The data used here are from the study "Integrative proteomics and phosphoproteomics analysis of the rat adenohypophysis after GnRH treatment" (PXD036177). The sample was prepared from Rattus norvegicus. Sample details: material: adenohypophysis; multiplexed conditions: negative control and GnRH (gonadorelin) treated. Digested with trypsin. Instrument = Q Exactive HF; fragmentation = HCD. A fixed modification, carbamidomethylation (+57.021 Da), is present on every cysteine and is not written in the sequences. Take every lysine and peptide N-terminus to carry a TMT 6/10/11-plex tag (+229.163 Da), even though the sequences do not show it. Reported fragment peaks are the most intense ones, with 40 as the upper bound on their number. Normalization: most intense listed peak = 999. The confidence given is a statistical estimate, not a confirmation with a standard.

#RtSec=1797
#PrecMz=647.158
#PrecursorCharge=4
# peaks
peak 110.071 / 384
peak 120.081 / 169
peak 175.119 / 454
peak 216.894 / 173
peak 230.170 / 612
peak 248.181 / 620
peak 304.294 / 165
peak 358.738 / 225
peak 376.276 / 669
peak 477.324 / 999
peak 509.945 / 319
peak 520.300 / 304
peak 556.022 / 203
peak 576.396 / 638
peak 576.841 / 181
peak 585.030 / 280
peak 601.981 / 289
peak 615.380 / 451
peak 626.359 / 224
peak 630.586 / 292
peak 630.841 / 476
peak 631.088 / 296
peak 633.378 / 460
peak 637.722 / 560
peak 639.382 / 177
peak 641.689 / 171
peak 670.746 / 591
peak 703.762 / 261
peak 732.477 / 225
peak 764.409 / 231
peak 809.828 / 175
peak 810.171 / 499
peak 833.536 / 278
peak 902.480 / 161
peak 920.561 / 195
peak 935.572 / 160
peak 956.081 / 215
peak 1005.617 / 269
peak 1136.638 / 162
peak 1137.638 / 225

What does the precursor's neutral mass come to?
That works out to 2584.603 Da: (m/z − 1.00728) × 4.

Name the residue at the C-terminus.
The residue is lysine (K).

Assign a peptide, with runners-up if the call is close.
#1 EKPVEKPAVSTGVVTK 99%

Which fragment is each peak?
mz,ion
376.28,y(1)
477.32,y(2)
576.40,y(3)
732.48,y(5)
833.54,y(6)
920.56,y(7)
935.57,y(14)++
358.74,b(2)++
556.02,b(9)+++
585.03,b(10)+++
956.08,b(12)++
637.72,b(12)+++
1005.62,b(13)++
670.75,b(13)+++
703.76,b(14)+++
230.17,whole tag

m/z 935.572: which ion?
m/z 935.572 is labelled y(14)++, which refers to the last 14 residues (PVEKPAVSTGVVTK), charge 2+.